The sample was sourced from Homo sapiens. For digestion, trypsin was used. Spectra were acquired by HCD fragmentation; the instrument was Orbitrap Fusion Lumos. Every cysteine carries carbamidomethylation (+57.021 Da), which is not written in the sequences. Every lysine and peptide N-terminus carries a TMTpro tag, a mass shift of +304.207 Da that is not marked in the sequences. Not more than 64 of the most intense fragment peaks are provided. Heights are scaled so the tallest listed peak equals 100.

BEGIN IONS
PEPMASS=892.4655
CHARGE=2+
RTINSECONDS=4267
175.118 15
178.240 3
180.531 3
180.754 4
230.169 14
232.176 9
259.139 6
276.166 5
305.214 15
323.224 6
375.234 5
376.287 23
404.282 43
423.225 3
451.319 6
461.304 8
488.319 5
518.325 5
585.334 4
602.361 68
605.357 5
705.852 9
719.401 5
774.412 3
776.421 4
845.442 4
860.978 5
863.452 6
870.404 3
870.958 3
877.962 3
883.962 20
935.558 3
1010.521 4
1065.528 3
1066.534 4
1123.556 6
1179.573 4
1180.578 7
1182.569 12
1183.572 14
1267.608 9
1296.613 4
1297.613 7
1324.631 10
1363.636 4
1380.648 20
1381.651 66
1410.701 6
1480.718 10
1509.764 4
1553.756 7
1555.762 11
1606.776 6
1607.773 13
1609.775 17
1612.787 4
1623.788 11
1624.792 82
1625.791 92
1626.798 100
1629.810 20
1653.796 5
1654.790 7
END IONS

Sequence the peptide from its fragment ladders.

The 2+ precursor ion, m/z 892.4655, has neutral mass 1782.916 Da.

y series (read from the C-terminus; start 19.018, water plus a proton):
y1 175.118: +156.100 = R
y2 276.166: +101.048 = T
y3 375.234: +99.068 = V
y4 488.319: +113.085 = L/I
y5 602.361: +114.042 = N
y7 774.412: +172.051 = a gap that may be D + G (this step gives no order)
y(n) 1065.528: +291.116 = a gap that may be Q + Y (this step gives no order)
y(n) 1179.573: +114.045 = tentatively N, or G + G
y(n) 1380.648: +201.075 = a gap that may be N + S (this step gives no order)
How far from the last y ion to MH+? 403.28 = V with the terminal +304.21

Beginning at a proton (1.007), read the b ions from the N-terminus:
b1 404.282: +403.275 = V with the terminal +304.21
b2 461.304: +57.022 = G
b3 518.325: +57.021 = G
b4 605.357: +87.032 = S
b(n) 719.401: +114.044 = tentatively N, or G + G
b(n) 776.421: +57.020 = G
b(n) 863.452: +87.031 = S
b(n) 1010.521: +147.069 = F
b(n) 1182.569: +172.048 = a gap that may be D + G (this step gives no order)
b(n) 1296.613: +114.044 = N

So far the sequence reads VGGS(114.044 Da)GSF(172.048 Da)NLVTR, with masses in place of the unread parts. Leu and Ile weigh the same, so both are written L.

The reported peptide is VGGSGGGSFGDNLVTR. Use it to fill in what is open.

The gap of 114.044 is GG, calculated 114.043.
The gap of 172.048 is GD, calculated 172.048.
Whole peptide: calculated 1782.919 Da, measured 1782.916.

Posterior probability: 0.99
Peak annotations: 175.118 = y1 | 276.166 = y2 | 375.234 = y3 | 488.319 = y4 | 602.361 = y5 | 774.412 = y7 | 1065.528 = y10 | 1179.573 = y12 | 1380.648 = y15 | 404.282 = b1 | 461.304 = b2 | 518.325 = b3 | 605.357 = b4 | 719.401 = b6 | 776.421 = b7 | 863.452 = b8 | 1010.521 = b9 | 1182.569 = b11 | 1296.613 = b12 | 259.139 = y2-NH3 | 585.334 = y5-NH3 | 845.442 = b8-H2O | 376.287 = a1 | 305.214 = whole tag | 1066.534 = y10 iso1 | 1183.572 = b11 iso1